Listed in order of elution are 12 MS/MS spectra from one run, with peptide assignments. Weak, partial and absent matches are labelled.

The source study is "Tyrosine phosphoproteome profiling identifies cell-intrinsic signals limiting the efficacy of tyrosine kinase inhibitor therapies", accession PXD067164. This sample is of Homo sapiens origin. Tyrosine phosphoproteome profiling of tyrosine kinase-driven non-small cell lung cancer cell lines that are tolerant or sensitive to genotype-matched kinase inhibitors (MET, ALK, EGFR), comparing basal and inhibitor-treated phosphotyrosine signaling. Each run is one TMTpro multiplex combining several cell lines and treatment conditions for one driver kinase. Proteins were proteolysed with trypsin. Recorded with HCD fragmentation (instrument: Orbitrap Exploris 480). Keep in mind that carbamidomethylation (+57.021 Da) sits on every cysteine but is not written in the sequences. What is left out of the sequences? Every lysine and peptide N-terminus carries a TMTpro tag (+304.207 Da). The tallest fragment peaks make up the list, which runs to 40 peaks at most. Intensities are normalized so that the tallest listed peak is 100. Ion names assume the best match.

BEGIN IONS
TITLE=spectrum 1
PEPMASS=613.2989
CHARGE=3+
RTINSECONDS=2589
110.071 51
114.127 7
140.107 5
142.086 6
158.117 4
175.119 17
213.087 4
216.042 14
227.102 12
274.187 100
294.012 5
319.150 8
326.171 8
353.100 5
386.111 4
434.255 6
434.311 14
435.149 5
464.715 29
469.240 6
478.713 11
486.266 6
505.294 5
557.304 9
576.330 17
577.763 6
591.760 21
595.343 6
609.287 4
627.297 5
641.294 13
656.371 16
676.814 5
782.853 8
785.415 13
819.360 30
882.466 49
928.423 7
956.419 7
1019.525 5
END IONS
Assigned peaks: {"175.12": "y1 +R", "274.19": "y2 +V", "486.27": "y4 +PD", "557.30": "y5 +A", "656.37": "y6 +V", "785.42": "y7 +E", "882.47": "y8 +P", "1019.53": "y9 +H", "434.26": "b1 +E", "505.29": "b2 +A", "576.33": "b3 +A", "819.36": "b4 +Y(+79.97)", "956.42": "b5 +H", "478.71": "b5^2", "591.76": "b7^2 +PE", "641.29": "b8^2 +V", "676.81": "b9^2 +A", "782.85": "b11^2 +PD", "469.24": "y4-NH3", "928.42": "a5", "213.09": "internal-PD", "227.10": "internal-PE", "326.17": "internal-PEV", "386.11": "internal-AAY(+79.97)", "609.29": "internal-PEVAPD", "110.07": "imm H", "216.04": "imm Y(ph)"}
Candidates: {"EAAY(+79.97)HPEVAPDVR": "near certain"}
Mods: phosphorylation on Y4
Precursor error: +0.9 ppm
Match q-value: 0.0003
Precursor neutral mass: 1836.875 Da

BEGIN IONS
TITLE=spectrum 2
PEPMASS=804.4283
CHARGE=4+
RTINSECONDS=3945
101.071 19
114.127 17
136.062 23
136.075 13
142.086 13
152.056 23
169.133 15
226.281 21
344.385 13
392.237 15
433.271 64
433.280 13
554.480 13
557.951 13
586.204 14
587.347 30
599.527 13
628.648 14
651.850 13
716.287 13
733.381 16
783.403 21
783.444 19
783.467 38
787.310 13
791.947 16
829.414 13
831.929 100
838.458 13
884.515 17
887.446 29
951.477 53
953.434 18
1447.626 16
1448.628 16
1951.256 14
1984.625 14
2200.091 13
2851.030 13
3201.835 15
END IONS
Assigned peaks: {"783.40": "y12^2", "831.93": "y13^2 +P", "433.27": "b1 +Q", "587.35": "b3 +PG", "783.47": "b5 +PV", "884.52": "b6 +T", "887.45": "y14-NH3^2", "951.48": "y15-NH3^2", "2200.09": "y18-NH3", "101.07": "imm Q", "136.08": "imm Y"}
Candidates: {"QPGPVTNGQLQQPTTGAASGGY(+79.97)IKR": "very likely"}
Mods: phosphorylation on Y22
Precursor error: +1.5 ppm
Precursor neutral mass: 3213.684 Da

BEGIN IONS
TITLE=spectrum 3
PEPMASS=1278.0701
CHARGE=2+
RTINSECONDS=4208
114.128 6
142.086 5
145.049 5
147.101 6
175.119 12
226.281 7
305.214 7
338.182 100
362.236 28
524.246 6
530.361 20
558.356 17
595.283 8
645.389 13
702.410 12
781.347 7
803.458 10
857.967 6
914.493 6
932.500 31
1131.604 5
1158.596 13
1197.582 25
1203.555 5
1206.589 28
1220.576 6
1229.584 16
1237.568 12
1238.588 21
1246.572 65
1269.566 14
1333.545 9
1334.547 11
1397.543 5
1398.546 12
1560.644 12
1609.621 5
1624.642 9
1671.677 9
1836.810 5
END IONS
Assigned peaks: {"175.12": "y1 +R", "338.18": "y2 +Y", "524.25": "y4 +AD", "595.28": "y5 +A", "1397.54": "y11", "362.24": "b1 +G", "558.36": "b3 +PV", "645.39": "b4 +S", "702.41": "b5 +G", "803.46": "b6 +T", "932.50": "b7 +E", "1158.60": "b9 +PE", "1333.55": "y11-CH4SO", "914.49": "b7-H2O", "530.36": "a3", "1269.57": "precursor-NH3^2", "305.21": "intact tag", "1334.55": "y11-CH4SO isotope"}
Candidates: {"GPVSGTEPEPVY(+79.97)SM(+15.99)EAADYR": "very likely", "GPVSGTEPEPVYS(+79.97)M(+15.99)EAADYR": "long shot"}
The fragments leave the site open.
Mods: phosphorylation on Y12 and oxidation on M14
Precursor error: -0.1 ppm
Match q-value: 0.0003
Precursor neutral mass: 2554.126 Da

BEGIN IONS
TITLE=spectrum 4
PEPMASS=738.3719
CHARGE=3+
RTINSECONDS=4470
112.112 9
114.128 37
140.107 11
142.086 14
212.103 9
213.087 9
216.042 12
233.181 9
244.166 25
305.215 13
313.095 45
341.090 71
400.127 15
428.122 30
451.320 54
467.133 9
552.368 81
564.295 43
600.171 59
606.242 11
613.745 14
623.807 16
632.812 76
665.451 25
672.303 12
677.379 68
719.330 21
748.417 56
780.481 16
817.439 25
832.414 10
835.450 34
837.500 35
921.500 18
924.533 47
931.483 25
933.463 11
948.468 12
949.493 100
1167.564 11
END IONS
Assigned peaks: {"451.32": "y1 +K", "552.37": "y2 +T", "665.45": "y3 +L", "780.48": "y4 +D", "837.50": "y5 +G", "924.53": "y6 +S", "1167.56": "y7 +Y(+79.97)", "632.81": "y8^2 +P", "564.30": "b3 +DGS", "677.38": "b4 +L", "748.42": "b5 +A", "835.45": "b6 +S", "949.49": "b7 +N", "623.81": "y8-H2O^2", "817.44": "b6-H2O", "931.48": "b7-H2O", "921.50": "a7", "212.10": "internal-NP", "313.10": "internal-PY(+79.97)-CO", "341.09": "internal-PY(+79.97)", "428.12": "internal-PY(+79.97)S", "600.17": "internal-PY(+79.97)SGD", "216.04": "imm Y(ph)", "305.22": "intact tag"}
Candidates: {"DGSLASNPY(+79.97)SGDLTK": "near certain"}
Mods: phosphorylation on Y9
Precursor error: +1.3 ppm
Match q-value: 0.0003
Precursor neutral mass: 2212.094 Da

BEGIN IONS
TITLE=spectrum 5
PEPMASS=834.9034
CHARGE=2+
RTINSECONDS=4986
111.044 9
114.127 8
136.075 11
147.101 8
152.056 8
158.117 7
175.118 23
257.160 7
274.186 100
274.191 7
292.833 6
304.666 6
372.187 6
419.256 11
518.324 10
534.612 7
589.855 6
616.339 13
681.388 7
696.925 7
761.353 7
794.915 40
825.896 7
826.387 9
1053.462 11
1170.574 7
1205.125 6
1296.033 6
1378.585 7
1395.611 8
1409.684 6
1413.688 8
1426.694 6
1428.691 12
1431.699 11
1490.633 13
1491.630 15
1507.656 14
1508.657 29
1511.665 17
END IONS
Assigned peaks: {"175.12": "y1 +R", "274.19": "y2 +V", "616.34": "y5 +LND", "419.26": "b1 +N", "518.32": "b2 +V", "761.35": "b3 +Y(+79.97)", "1053.46": "b5 +YE", "1395.61": "b8 +LND", "257.16": "y2-NH3", "372.19": "y3-NH3", "1378.59": "b8-NH3", "825.90": "precursor-H2O^2", "826.39": "precursor-NH3^2", "136.08": "imm Y"}
Candidates: {"NVY(+79.97)YELNDVR": "toss-up", "NVYY(+79.97)ELNDVR": "toss-up"}
The fragments leave the site open.
Precursor neutral mass: 1667.792 Da

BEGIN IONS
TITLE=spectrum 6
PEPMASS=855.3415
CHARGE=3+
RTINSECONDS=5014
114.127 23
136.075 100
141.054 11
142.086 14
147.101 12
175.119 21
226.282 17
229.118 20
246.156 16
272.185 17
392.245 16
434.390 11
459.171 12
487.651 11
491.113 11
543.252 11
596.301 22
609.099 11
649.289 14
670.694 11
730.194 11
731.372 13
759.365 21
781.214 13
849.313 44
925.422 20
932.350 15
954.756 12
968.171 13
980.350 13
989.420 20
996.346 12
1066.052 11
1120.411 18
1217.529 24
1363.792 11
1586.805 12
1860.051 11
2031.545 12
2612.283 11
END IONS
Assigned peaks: {"175.12": "y1 +R", "246.16": "y2 +A", "849.31": "y7", "980.35": "y8 +M", "392.25": "b1 +S", "596.30": "b3 +M(+15.99)G", "759.37": "b4 +Y", "989.42": "b6 +DD", "1217.53": "b8 +LD", "1120.41": "y10-CH4SO", "925.42": "b6-CH4SO", "731.37": "a4", "229.12": "internal-DL", "459.17": "internal-DDLD", "136.08": "imm Y"}
Candidates: {"SM(+15.99)GYDDLDYGM(+15.99)MSDY(+79.97)GTAR": "near certain"}
Mods: oxidation on M2, oxidation on M11 and phosphorylation on Y15
Precursor error: +4.4 ppm
Precursor neutral mass: 2563.003 Da

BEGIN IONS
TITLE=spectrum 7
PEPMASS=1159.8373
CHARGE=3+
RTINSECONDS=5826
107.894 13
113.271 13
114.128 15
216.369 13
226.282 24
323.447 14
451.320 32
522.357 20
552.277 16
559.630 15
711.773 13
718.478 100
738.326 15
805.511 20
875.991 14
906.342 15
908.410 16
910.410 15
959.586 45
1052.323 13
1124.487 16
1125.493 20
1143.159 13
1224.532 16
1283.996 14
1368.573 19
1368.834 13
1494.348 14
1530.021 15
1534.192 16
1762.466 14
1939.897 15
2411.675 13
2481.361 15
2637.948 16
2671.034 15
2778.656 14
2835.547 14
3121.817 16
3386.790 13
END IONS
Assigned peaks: {"451.32": "y1 +K", "522.36": "y2 +A", "718.48": "y4 +PV", "805.51": "y5 +S", "959.59": "y7 +PG", "552.28": "b2 +CS", "908.41": "b6", "1124.49": "b8 +SE", "1125.49": "b8 isotope"}
Candidates: {"CSPSGDSEGGEY(+79.97)CSILDCCPGSPVAK": "likely", "CSPSGDSEGGEYCS(+79.97)ILDCCPGSPVAK": "long shot"}
The fragments leave the site open.
Precursor neutral mass: 3476.490 Da

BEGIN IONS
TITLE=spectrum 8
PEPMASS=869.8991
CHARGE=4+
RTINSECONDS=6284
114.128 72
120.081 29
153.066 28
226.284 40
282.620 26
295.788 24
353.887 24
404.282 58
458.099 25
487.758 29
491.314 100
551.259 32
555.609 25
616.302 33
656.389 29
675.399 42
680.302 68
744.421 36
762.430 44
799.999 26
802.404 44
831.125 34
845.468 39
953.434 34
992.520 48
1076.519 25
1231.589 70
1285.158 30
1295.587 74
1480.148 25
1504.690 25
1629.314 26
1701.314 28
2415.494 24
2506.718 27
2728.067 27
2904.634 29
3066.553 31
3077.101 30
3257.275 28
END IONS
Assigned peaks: {"551.26": "y4", "680.30": "y5 +E", "953.43": "y8 +SSV", "1295.59": "y12", "404.28": "b1 +V", "491.31": "b2 +S", "675.40": "b4 +PS", "762.43": "b5 +S", "992.52": "b7 +TE", "153.07": "y2-NH3^2", "616.30": "y5-CH4SO", "802.40": "y7-CH4SO", "1231.59": "y12-CH4SO", "744.42": "b5-H2O", "845.47": "b6-H2O", "120.08": "imm F"}
Candidates: {"VSPSSTEADGELY(+79.97)VFNTPSGTSSVETQM(+15.99)R": "toss-up", "VSPSSTEADGELYVFNT(+79.97)PSGTSSVETQM(+15.99)R": "long shot"}
The fragments leave the site open.
Precursor neutral mass: 3475.567 Da

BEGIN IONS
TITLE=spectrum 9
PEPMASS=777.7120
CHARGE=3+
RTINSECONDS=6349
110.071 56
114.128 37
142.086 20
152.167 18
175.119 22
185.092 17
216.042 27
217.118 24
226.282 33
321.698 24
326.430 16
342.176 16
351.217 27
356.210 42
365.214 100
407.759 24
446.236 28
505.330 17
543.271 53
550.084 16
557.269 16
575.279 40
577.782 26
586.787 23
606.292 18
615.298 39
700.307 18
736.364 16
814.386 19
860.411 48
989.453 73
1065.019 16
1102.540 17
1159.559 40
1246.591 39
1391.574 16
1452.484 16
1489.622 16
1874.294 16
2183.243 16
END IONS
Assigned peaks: {"175.12": "y1 +R", "446.24": "y4 +SPS", "575.28": "y5 +E", "860.41": "y8 +GLD", "989.45": "y9 +E", "1102.54": "y10 +I", "1159.56": "y11 +G", "1246.59": "y12 +S", "1489.62": "y13 +Y(+79.97)", "505.33": "b2 +IS", "321.70": "b3^2 +H", "365.21": "b4^2 +S", "543.27": "b6^2 +LY(+79.97)", "586.79": "b7^2 +S", "615.30": "b8^2 +G", "736.36": "b10^2 +IE", "342.18": "y3-NH3", "557.27": "y5-H2O", "356.21": "b4-H2O^2", "577.78": "b7-H2O^2", "606.29": "b8-H2O^2", "185.09": "internal-SP", "110.07": "imm H", "216.04": "imm Y(ph)"}
Candidates: {"ISHSLY(+79.97)SGIEGLDESPSR": "near certain"}
Mods: phosphorylation on Y6
Precursor error: +1.1 ppm
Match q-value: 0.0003
Precursor neutral mass: 2330.114 Da

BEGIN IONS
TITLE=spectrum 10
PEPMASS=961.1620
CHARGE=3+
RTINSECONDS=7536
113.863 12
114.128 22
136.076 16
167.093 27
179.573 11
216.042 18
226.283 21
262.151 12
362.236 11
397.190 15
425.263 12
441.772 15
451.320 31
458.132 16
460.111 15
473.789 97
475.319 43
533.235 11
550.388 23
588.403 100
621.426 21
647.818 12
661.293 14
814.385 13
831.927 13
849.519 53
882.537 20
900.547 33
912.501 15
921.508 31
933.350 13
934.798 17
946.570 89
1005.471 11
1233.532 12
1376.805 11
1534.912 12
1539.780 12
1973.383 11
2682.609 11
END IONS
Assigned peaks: {"451.32": "y1 +K", "550.39": "y2 +V", "621.43": "y3 +A", "849.52": "y5 +PM", "425.26": "y5^2", "946.57": "y6 +P", "473.79": "y6^2", "362.24": "b1 +G", "475.32": "b2 +L", "588.40": "b3 +L", "900.55": "b6 +PSQ", "882.54": "b6-H2O", "397.19": "internal-PPMA", "136.08": "imm Y", "216.04": "imm Y(ph)"}
Candidates: {"GLLPSQY(+79.97)GQEVYDTPPMAVK": "likely", "GLLPSQYGQEVY(+79.97)DTPPMAVK": "long shot", "GLLPSQYGQEVYDT(+79.97)PPMAVK": "long shot"}
The fragments leave the site open.
Precursor neutral mass: 2880.464 Da

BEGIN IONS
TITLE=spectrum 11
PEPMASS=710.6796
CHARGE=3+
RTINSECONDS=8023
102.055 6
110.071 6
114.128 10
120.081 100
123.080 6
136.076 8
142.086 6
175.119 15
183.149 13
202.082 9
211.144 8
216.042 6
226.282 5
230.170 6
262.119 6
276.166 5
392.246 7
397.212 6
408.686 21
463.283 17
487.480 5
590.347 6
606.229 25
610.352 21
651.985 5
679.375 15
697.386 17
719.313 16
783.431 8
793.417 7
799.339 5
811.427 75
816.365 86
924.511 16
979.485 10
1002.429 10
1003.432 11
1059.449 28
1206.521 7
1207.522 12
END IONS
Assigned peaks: {"175.12": "y1 +R", "276.17": "y2 +T", "606.23": "y4 +SY(+79.97)", "719.31": "y5 +L", "816.37": "y6 +P", "408.69": "y6^2", "1002.43": "y8 +GE", "1059.45": "y9 +G", "1206.52": "y10 +F", "392.25": "b1 +S", "463.28": "b2 +A", "610.35": "b3 +F", "697.39": "b4 +S", "811.43": "b5 +N", "924.51": "b6 +L", "799.34": "y6-NH3", "679.38": "b4-H2O", "793.42": "b5-H2O", "783.43": "a5", "183.15": "internal-PL-CO", "202.08": "internal-SN", "211.14": "internal-PL", "262.12": "internal-FGG", "102.06": "imm E", "120.08": "imm F", "136.08": "imm Y", "216.04": "imm Y(ph)", "1003.43": "y8 isotope"}
Candidates: {"SAFSNLFGGEPLSY(+79.97)TR": "near certain"}
Mods: phosphorylation on Y14
Precursor error: +0.7 ppm
Precursor neutral mass: 2129.017 Da

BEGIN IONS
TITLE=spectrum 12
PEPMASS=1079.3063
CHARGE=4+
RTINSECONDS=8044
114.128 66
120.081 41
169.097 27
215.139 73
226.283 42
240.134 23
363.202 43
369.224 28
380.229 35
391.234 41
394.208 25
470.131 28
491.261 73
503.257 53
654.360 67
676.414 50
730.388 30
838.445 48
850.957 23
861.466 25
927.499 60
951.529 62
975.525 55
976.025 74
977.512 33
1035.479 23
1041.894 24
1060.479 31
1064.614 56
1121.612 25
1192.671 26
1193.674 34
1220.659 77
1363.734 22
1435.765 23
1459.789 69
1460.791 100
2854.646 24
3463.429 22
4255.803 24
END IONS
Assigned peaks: {"369.22": "y3 +PPR", "676.41": "y6 +PPL", "1220.66": "y12", "1459.79": "y15 +PAA", "975.53": "y20^2", "654.36": "b3 +AFM", "838.45": "b5 +PS", "951.53": "b6 +I", "1064.61": "b7 +L", "1192.67": "b8 +Q", "1435.77": "b10 +NE", "240.13": "internal-PAA", "363.20": "internal-PPPA", "394.21": "internal-PPAQ", "491.26": "internal-PPPAQ", "120.08": "imm F", "976.03": "y20^2 isotope", "1193.67": "b8 isotope", "1460.79": "y15 isotope"}
Candidates: {"AFMPSILQNETY(+79.97)GALLSGSPPPAQPAAPSTTSAPPLPPR": "very likely"}
Mods: phosphorylation on Y12
Precursor error: +4.5 ppm
Precursor neutral mass: 4313.196 Da